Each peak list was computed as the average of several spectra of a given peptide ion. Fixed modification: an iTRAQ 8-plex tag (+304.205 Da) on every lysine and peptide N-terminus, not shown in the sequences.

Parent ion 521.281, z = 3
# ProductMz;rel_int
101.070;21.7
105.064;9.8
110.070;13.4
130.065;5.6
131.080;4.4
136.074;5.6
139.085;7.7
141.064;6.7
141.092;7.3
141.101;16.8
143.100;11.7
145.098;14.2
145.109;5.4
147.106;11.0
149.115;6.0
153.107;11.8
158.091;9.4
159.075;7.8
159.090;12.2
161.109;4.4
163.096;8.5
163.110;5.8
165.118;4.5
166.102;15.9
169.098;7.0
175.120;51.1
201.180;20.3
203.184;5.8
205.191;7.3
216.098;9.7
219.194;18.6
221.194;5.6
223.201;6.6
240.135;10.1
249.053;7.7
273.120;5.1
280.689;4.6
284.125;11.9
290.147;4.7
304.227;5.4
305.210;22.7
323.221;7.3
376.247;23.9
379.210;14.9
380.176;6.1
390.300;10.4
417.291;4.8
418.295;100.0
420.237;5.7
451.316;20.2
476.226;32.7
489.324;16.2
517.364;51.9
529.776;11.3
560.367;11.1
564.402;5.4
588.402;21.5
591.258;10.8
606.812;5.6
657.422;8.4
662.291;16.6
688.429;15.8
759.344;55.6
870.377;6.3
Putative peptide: LVASQPADWDR
Match probability: 99%
PTMs: only the fixed ones
Matched intensity: 57%
Bond coverage: 9 of 10
Protein match: D-allose-binding periplasmic protein (alsB, P39265)
Position in protein: 190-200
Residues whose order the peaks leave open: S4-Q5
Ion assignments: 175.120 is y1; 290.147 is y2; 476.226 is y3; 591.258 is y4; 662.291 is y5; 759.344 is y6; 380.176 is y6(2+); 418.295 is b1; 517.364 is b2; 588.402 is b3; 158.091 is y1-NH3; 273.120 is y2-NH3; 870.377 is y7-NH3; 657.422 is b4-H2O; 390.300 is a1; 131.080 is internal AS-CO; 141.064 is internal AS-H2O; 141.101 is internal PA-CO; 159.075 is internal AS; 169.098 is internal PA; 216.098 is internal SQ; 284.125 is internal PAD; 101.070 is imm Q; 159.090 is imm W; 305.210 is whole tag

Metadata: Species sampled: Escherichia coli. Fragmentation method: HCD.